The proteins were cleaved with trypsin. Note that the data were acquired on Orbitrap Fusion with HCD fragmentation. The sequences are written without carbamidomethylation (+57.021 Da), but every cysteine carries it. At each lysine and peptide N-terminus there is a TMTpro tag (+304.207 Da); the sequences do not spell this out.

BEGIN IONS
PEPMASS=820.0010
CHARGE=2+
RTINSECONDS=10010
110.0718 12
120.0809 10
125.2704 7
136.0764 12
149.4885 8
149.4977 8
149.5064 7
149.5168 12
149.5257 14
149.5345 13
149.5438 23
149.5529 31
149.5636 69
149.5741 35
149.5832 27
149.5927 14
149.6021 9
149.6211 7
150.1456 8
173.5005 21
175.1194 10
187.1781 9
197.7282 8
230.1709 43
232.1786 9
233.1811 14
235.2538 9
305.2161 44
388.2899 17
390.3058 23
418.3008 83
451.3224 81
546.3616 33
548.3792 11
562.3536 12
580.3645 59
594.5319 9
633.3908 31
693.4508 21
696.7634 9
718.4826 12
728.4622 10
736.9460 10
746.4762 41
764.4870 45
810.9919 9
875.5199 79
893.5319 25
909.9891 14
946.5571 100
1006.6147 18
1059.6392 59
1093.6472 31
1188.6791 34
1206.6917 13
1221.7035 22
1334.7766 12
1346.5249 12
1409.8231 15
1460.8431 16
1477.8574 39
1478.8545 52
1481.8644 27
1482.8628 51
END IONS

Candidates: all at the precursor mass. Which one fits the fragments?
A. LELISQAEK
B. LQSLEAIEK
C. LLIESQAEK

The answer is B.

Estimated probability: 0.99
Peak assignments:
946.5571 → b6
418.3008 → b1
451.3224 → y1
875.5199 → b5
1059.6392 → b7
580.3645 → y2
764.4870 → y4
305.2161 → intact tag
746.4762 → b4
1188.6791 → b8
546.3616 → b2
633.3908 → b3
1093.6472 → y7
893.5319 → y5
390.3058 → a1
1221.7035 → y8
693.4508 → y3
1006.6147 → y6
718.4826 → a4
562.3536 → y2-H2O
728.4622 → b4-H2O
810.9919 → precursor-H2O^2+